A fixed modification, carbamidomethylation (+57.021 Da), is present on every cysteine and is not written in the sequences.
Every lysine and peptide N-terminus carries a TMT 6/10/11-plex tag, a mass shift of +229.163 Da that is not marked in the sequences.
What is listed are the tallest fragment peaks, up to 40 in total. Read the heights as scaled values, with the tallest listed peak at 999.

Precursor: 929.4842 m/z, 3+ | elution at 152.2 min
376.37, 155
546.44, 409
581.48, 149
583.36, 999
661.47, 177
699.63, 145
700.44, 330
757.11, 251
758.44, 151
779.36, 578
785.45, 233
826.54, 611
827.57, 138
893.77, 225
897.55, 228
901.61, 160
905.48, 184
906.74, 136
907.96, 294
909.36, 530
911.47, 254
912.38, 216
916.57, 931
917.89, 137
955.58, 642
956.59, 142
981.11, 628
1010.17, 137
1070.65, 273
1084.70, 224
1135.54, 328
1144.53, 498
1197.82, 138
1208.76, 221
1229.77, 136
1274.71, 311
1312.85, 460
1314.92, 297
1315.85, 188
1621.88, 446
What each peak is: b3-NH3 at 581.48, b10 2+ at 583.36, b12 2+ at 700.44, b13 2+ at 757.11, b14 2+ at 785.45, y7 at 826.54, y7 M+1 at 827.57, b7 at 906.74, b16-H2O 2+ or b16-NH3 2+ at 907.96, b16 2+ at 916.57, y8 at 955.58, y8 M+1 at 956.59, b17 2+ at 981.11, y9 at 1070.65, b20 2+ at 1144.53, b21 2+ at 1208.76, y23 2+ at 1229.77, y11 at 1274.71, b11 at 1312.85, y14 at 1621.88
Sequence: VLRPPGGGSN[+0.9840]FSLGFDEPTEQPVR
Probability: 0.95
Other candidates: none in contention
Monoisotopic mass: 2785.4238 Da; Intensity explained: 62%; Backbone bonds with an ion: 12 of 23; Taxon: Homo sapiens; Measured neutral mass: 2785.431 Da; Residues whose order the peaks leave open: L2-G7, G8-N10, P18-E20, P22-R24

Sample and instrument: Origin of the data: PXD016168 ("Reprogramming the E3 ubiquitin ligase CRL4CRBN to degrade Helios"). Biological source: Homo sapiens. Conditions of this sample: run type: fraction series; strain: Jurkat; material: cells; health: T-cell acute lymphoblastic leukemia cell line; time: 4 hours; tmt channels: vehicle (DMSO) x3, ALV1 1 µM, ALV2 1 µM; fraction: 21. Proteolytic enzyme: trypsin. Instrument: Orbitrap Fusion Lumos; fragmentation: CID. Low-resolution MS/MS; allow 0.5 m/z on fragment masses.